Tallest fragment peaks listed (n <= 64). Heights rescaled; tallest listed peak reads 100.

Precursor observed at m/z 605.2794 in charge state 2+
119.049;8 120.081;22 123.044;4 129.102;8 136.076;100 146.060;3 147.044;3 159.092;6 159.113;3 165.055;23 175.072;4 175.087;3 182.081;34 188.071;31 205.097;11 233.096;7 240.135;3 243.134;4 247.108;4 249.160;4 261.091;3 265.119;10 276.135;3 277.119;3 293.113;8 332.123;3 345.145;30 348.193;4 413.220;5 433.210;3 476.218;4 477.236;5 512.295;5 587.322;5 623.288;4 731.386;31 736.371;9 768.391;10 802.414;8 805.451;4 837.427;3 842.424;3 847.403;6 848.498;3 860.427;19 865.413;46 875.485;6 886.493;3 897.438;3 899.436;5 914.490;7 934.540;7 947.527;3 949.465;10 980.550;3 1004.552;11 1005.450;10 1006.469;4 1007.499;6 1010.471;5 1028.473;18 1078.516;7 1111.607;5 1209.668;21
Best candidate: MEKSFLEYY (high)
Mods: none
Formula: C57H80N10O17S
Calculated mass: 1208.5424 Da
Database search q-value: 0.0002
Taxon: Homo sapiens
Ion assignments: 182.081 y1 | 345.145 y2 | 949.465 y7 | 1078.516 y8 | 261.091 b2 | 476.218 b4 | 623.288 b5 | 736.371 b6 | 865.413 b7 | 433.210 b7 2+ | 1028.473 b8 | 847.403 b7-H2O | 1010.471 b8-H2O | 233.096 a2 | 243.134 internal LE | 265.119 internal EY-CO | 293.113 internal EY | 348.193 internal SFL | 477.236 internal SFLE | 120.081 immonium F | 136.076 immonium Y

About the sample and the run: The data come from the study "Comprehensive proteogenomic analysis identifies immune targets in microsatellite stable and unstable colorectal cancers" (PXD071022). Sample origin: Homo sapiens. Experimental condition: material: primary tumor tissue (large intestine); clinical group: colorectal adenocarcinoma; extract: HLA class I peptides (W6/32 immunoprecipitation). Prep note: protease digestion skipped. Analysis was carried out on Orbitrap Ascend.